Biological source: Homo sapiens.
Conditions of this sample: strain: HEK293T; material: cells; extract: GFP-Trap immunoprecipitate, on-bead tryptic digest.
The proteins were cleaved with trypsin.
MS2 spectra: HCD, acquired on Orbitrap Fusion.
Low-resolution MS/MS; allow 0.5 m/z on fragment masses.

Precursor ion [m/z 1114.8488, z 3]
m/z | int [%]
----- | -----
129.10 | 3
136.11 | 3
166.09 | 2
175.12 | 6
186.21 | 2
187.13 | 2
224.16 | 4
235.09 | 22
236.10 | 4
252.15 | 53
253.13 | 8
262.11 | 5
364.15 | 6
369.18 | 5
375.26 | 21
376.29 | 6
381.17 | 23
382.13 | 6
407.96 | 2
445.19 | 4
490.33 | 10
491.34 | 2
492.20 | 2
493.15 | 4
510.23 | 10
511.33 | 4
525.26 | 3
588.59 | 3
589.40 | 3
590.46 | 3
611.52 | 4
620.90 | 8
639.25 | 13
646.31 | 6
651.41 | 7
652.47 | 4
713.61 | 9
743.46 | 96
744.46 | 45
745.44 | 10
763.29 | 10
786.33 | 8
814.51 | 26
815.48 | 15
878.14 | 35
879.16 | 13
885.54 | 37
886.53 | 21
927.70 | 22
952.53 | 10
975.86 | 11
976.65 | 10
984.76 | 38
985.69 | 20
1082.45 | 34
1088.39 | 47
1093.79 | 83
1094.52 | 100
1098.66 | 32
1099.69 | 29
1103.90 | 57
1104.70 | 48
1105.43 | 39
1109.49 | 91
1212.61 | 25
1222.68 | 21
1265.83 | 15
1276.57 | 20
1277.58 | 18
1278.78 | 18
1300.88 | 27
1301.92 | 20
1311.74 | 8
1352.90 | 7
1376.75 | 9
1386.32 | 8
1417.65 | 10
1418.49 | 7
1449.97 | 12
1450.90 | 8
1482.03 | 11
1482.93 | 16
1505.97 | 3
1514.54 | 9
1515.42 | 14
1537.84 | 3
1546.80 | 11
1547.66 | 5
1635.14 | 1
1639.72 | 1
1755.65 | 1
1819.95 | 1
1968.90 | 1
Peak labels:
175.12 → y1 +R
262.11 → y2 +S
375.26 → y3 +L
490.33 → y4 +D
589.40 → y5 +V
646.31 → y6 +G
743.46 → y7 +P
814.51 → y8 +A
407.96 → y8++
885.54 → y9 +A
1276.57 → y12 +EM(+15.99)D
1222.68 → y24++
1352.90 → y26++ +M(+15.99)L
1417.65 → y27++ +E
1482.03 → y28++ +E
252.15 → b2 +NH
381.17 → b3 +E
510.23 → b4 +E
639.25 → b5 +E
786.33 → b6 +M(+15.99)
763.29 → b13++
1639.72 → b15 +GG
878.14 → b16++ +D
927.70 → b17++ +V
984.76 → b18++ +N
1098.66 → b20++ +VE
1300.88 → b24++
235.09 → b2-NH3
364.15 → b3-NH3
492.20 → b4-H2O
493.15 → b4-NH3
224.16 → a2
376.29 → y3 isotope
382.13 → b3 isotope
491.34 → y4 isotope
511.33 → b4 isotope
744.46 → y7 isotope
815.48 → y8 isotope
886.53 → y9 isotope
1277.58 → y12 isotope
Top hit: NHEEEM(+15.99)LALRGQTGGDVNVEM(+15.99)DAAPGVDLSR [firm]
Modifications: oxidation on M6 and oxidation on M21
Share of listed intensity explained: 45%
From protein: Keratin, type I cytoskeletal 16 (KRT16, P08779)
Position in protein: 254-284